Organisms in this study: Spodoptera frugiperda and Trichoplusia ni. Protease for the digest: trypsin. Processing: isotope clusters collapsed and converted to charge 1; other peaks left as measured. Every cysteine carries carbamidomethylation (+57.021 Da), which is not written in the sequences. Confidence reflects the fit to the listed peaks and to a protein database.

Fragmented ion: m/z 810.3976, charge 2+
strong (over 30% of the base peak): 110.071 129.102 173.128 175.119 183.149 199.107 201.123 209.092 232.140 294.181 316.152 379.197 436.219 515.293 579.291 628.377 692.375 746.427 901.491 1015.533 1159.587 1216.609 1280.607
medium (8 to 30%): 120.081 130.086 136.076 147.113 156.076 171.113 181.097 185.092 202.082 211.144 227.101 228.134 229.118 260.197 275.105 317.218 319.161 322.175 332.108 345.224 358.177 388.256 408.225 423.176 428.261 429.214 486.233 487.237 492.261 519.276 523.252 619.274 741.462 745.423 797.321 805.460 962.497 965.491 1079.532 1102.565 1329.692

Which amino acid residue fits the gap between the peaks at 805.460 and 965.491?
Difference 160.031, in line with cysteine (C) with carbamidomethylation (residue mass 160.031).

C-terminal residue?
R, that is, arginine.

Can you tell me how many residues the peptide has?
The peptide is 15 residues long.

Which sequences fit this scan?
EPIGGSNCILSM[Oxidation]IGR, 99%

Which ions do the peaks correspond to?
mz,ion
175.119,y1
232.140,y2
345.224,y3
492.261,y4
579.291,y5
692.375,y6
805.460,y7
965.491,y8
1079.532,y9
1280.607,y12
227.101,b2
428.261,y4-64
515.293,y5-64
628.377,y6-64
741.462,y7-64
901.491,y8-64
1015.533,y9-64
1102.565,y10-64
1159.587,y11-64
1216.609,y12-64
1329.692,y13-64
209.092,b2-18
322.175,b3-18
379.197,b4-18
436.219,b5-18
523.252,b6-18
797.321,b8-18
199.107,a2
202.082,int GGS
228.134,int IGG

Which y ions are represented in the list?
y1, y2, y3, y4, y5, y6, y7, y8, y9 and y12.

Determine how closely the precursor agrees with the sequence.
The computed m/z is 810.3976; the error is therefore 0.0 ppm.

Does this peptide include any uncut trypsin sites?
No, none.

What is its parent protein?
rRNA-processing protein UTP23 homolog (LOC118273593, A0A9R0EMX1, Spodoptera frugiperda), residues 95 to 109 (other genes whose proteins hold it: 1).